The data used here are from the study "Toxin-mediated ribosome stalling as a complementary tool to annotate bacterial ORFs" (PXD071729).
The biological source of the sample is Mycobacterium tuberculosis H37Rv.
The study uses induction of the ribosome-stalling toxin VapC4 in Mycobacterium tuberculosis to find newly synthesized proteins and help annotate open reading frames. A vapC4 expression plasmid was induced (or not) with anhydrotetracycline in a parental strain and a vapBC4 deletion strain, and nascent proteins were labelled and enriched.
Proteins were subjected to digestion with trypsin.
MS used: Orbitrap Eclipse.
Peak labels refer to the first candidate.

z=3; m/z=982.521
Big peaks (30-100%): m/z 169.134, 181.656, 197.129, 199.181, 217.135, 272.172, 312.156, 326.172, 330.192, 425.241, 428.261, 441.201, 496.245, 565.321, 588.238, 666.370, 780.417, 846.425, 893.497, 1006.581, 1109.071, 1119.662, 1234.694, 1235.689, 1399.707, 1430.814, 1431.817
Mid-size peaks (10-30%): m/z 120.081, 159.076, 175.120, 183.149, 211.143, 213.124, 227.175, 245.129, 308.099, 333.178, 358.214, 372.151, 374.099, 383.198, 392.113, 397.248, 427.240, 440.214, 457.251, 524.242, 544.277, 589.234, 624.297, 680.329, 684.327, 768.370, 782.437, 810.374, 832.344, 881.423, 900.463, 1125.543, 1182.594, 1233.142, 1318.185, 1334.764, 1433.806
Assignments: {"imm. F": 120.08, "y1": 175.12, "a2": 199.18, "b2": 227.18, "y2": 272.17, "int. PVD": 312.16, "int. PVE": 326.17, "int. PFL": 358.21, "int. EDM[Oxidation]-H2O": 374.10, "int. EDM[Oxidation]": 392.11, "int. PVDI": 425.24, "y4": 428.26, "int. PVED": 441.20, "int. PFLAD": 544.28, "y5": 565.32, "int. PVEDM[Oxidation]": 588.24, "y6": 666.37, "y7": 780.42, "y8": 893.50, "y9": 1006.58, "y10": 1119.66, "y11": 1234.69, "y11 M+1": 1235.69, "y13": 1430.81, "y13 M+1": 1431.82}
Hits:
  ILPVEDM[Oxidation]PFLADGTPVDIILNTHGVPR - 90%
Modified residues: oxidation on M7 | Chemical formula: C133H213N33O40S | Theoretical neutral mass: 2944.5368 Da | Intensity explained: 53% | Bonds covered: 12 of 26 | Source protein: DNA-directed RNA polymerase subunit beta (rpoB, P9WGY9) | Location: 898-924 | Taxon: Mycobacterium tuberculosis | Neutral mass: 2944.541 Da